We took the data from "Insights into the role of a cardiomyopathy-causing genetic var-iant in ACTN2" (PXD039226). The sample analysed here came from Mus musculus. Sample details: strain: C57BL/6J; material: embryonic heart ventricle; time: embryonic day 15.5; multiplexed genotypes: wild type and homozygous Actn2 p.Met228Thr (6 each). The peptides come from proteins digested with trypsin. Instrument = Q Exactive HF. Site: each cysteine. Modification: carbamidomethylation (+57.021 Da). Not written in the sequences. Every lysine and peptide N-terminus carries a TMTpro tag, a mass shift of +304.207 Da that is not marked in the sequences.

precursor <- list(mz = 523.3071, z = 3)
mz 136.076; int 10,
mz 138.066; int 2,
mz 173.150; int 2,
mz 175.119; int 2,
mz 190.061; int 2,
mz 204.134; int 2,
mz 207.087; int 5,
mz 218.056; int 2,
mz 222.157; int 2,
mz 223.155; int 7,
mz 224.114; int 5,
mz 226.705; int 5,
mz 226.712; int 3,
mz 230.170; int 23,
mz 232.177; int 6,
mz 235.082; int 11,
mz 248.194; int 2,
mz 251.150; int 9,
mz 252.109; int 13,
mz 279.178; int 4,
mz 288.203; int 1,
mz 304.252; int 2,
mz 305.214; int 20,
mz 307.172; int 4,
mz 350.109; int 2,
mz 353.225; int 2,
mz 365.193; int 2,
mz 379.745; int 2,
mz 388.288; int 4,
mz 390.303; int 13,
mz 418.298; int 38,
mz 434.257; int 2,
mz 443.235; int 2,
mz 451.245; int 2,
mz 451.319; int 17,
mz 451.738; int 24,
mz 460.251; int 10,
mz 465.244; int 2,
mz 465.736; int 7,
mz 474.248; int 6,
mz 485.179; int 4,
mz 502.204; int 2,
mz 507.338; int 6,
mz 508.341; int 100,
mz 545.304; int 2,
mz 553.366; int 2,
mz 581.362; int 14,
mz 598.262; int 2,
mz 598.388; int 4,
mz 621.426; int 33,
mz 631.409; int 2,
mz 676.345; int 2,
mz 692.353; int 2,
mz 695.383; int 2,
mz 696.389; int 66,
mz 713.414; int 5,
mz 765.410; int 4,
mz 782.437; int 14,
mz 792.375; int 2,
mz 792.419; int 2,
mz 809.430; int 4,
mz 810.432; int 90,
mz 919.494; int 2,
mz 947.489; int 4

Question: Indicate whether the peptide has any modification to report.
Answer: No, nothing to report.

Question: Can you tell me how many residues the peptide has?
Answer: The peptide is 8 residues long.

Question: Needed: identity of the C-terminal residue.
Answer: Lysine, i.e. K.

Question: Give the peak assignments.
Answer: 136.076 = imm Y | 223.155 = HL-CO internal | 224.114 = NH-CO internal | 251.150 = HL internal | 252.109 = NH internal | 305.214 = tag ion | 365.193 = NHL internal | 379.745 = y4++ | 390.303 = a1 | 418.298 = b1 | 451.319 = y1 | 465.244 = b5-H2O++ | 465.736 = b5-NH3++ | 474.248 = b5++ | 508.341 = y2 | 553.366 = a2 | 581.362 = b2 | 621.426 = y3 | 696.389 = b3 | 782.437 = a4 | 792.419 = b4-H2O | 810.432 = b4 | 919.494 = a5 | 947.489 = b5

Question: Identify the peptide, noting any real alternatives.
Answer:
1) LYDNHLGK, confident